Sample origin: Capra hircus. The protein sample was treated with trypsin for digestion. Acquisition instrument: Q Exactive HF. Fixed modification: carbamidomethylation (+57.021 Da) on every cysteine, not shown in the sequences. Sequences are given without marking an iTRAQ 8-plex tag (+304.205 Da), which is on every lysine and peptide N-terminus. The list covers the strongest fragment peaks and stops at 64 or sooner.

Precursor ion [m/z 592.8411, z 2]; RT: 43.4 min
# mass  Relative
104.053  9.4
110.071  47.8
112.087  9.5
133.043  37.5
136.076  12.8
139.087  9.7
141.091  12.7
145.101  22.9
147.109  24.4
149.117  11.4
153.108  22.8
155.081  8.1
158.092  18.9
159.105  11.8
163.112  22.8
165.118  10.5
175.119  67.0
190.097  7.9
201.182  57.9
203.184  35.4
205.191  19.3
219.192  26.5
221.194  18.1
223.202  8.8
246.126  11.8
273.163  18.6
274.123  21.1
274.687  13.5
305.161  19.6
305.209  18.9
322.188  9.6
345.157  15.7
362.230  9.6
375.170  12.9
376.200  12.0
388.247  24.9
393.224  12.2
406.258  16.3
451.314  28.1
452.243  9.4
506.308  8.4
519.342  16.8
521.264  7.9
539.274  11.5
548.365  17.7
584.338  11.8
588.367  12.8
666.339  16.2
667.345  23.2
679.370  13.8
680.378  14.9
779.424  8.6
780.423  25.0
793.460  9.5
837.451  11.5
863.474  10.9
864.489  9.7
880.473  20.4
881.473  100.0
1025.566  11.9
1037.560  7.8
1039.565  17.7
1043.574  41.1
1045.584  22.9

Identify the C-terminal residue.
Arginine [R].

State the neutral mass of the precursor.
1183.668 Da, from (m/z − 1.00728) × 2.

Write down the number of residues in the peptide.
Number of residues: 7.

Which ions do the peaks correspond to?
- y(1), 175.119
- y(2), 322.188
- y(3), 393.224
- y(4), 506.308
- y(5), 666.339
- y(6), 779.424
- b(1), 406.258
- b(2), 519.342
- b(3), 679.370
- y(1)-NH3, 158.092
- y(2)-NH3, 305.161
- y(3)-NH3, 376.200
- prec-NH3++, 584.338
- R-NH3 immonium, 112.087
- C(cam) immonium, 133.043

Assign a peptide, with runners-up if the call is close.
TICLAFR
Conf.: 99%
Other contenders: none in contention

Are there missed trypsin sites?
No.

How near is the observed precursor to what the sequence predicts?
With a calculated m/z of 592.8418, the error comes to -1.2 ppm.

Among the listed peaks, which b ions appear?
b1, b2 and b3.

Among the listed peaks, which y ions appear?
y1, y2, y3, y4, y5 and y6.